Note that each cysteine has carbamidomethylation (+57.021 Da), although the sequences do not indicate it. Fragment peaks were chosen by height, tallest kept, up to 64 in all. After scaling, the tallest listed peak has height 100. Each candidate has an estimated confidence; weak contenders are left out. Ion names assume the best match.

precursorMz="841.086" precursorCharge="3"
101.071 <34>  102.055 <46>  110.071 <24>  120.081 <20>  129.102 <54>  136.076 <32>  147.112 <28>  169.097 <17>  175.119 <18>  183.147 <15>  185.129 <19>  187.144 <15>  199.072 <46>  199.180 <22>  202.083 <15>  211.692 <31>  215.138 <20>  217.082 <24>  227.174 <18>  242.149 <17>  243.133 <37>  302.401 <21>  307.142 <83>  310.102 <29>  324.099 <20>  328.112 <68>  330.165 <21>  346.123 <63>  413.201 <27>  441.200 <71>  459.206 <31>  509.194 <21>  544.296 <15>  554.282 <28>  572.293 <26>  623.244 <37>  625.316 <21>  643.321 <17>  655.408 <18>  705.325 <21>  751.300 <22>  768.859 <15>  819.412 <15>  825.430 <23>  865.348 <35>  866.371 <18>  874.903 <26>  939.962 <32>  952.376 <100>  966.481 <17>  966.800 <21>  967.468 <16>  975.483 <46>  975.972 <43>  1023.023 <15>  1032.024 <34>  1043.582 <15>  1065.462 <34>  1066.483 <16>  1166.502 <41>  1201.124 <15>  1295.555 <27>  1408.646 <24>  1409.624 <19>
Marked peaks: y1 147.112 | y2 307.142 | y4 509.194 | y5 623.244 | y6 751.300 | y7 865.348 | y8 952.376 | y9 1065.462 | y10 1166.502 | y11 1295.555 | y12 1408.646 | y13++ 768.859 | y16++ 939.962 | y17++ 975.483 | y18++ 1032.024 | b2 217.082 | b3 346.123 | b4 459.206 | b5 572.293 | b6 643.321 | y1-H2O 129.102 | y15-NH3++ 874.903 | y17-H2O++ 966.481 | y18-H2O++ 1023.023 | b2-H2O 199.072 | b3-H2O 328.112 | b4-H2O 441.200 | b5-H2O 554.282 | b6-H2O 625.316 | a1 102.055 | a5 544.296 | int LA 185.129 | int TL-CO 187.144 | int LL-CO 199.180 | int SN 202.083 | int TL 215.138 | int LL 227.174 | int LQ 242.149 | int EL 243.133 | int SEL 330.165 | imm. Q 101.071 | y17++ M+1 975.972 | y9 M+1 1066.483
Putative peptide: ESELLALQTKLETLSNQNSDCK
Confidence: almost certain, 99%
Competing matches: none close
Chemical formula: C104H177N29O41S; Intensity explained: 77%; Bond coverage: 17 of 21; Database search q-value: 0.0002; Neutral mass: 2520.236 Da; Residues whose order the peaks leave open: E1-S2, L7-T9, S19-D20

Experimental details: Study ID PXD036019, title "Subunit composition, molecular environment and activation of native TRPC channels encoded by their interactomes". Species listed for the study: Mus musculus and Rattus norvegicus. Recorded for this sample: material: brain plasma membrane-enriched fraction; genotype: TRPC1 knockout; treatment: affinity purification with anti-TRPC1 antibodies (1A+1B); extract: solubilised in ComplexioLyte CL-91. Protein digestion was performed with trypsin.